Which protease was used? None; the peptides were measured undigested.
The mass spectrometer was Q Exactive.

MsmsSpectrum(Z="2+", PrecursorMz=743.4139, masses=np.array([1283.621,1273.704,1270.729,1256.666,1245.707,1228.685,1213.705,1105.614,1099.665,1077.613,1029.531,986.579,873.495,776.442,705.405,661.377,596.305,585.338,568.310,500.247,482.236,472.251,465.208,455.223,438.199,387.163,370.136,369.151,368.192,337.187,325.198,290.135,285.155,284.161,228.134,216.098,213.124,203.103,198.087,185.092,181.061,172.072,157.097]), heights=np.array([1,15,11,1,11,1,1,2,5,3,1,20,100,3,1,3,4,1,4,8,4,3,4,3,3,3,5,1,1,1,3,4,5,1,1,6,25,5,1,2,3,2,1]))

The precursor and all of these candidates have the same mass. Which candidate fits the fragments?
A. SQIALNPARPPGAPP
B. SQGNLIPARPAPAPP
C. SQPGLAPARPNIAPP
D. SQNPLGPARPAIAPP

B. A count of matched b and y ions gives 5 for A, 14 for B, 5 for C and 5 for D.

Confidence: very high
Ion assignments: {"172.07": "int GN", "198.09": "b2-H2O", "213.12": "y2", "216.10": "b2", "228.13": "int NL", "284.16": "y3", "285.16": "int GNL", "325.20": "int PAR", "337.19": "int PAPA", "369.15": "b4-H2O", "370.14": "b4-NH3", "387.16": "b4", "472.25": "a5", "482.24": "b5-H2O", "500.25": "b5", "596.31": "b6-NH3", "705.41": "y7", "776.44": "y8", "873.50": "y9", "986.58": "y10", "1077.61": "a11", "1099.67": "y11", "1105.61": "b11", "1213.71": "y12", "1245.71": "a13", "1256.67": "b13-NH3", "1270.73": "y13", "1273.70": "b13"}